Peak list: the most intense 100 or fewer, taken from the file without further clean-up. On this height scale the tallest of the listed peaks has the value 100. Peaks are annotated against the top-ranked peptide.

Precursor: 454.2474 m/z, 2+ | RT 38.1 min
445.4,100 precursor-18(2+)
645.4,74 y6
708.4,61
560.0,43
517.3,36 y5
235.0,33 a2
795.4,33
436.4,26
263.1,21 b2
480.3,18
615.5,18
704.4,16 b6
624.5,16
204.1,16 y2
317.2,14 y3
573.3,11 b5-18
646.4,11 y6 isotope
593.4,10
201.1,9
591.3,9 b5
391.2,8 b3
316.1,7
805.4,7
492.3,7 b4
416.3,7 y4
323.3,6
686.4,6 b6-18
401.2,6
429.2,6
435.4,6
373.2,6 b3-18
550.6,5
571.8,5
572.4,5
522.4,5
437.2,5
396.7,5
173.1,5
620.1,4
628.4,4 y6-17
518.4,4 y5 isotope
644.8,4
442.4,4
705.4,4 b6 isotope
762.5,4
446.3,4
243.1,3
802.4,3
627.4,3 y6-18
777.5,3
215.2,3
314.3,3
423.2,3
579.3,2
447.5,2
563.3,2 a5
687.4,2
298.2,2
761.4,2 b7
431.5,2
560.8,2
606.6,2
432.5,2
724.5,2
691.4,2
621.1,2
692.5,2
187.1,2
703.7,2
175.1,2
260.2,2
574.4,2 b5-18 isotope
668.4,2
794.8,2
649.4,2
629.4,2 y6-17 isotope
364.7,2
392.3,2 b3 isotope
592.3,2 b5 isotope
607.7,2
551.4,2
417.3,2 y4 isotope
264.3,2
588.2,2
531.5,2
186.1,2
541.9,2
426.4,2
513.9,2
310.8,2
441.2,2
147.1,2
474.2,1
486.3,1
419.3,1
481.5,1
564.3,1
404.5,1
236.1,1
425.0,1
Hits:
1. DFQTVIGK (high)
Modified residues: none; Calculated mass: 906.4811 Da; Error: -0.9 ppm; Backbone bonds with an ion: 6 of 7; Order not shown by the fragments: D1-F2

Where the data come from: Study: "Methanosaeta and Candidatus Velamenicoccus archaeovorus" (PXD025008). Experimental condition: run type: fraction series; organism: Methanosaeta and Candidatus Velamenicoccus archaeovorus (enrichment culture); material: cells; medium: methanogenic medium with limonene as carbon source; extract: 10 000 S pellet (10kS cells); fraction: gel slice 01. The digesting enzyme was trypsin. Which instrument and fragmentation? LTQ Orbitrap Velos and CID. Low-resolution MS/MS; allow 0.5 m/z on fragment masses.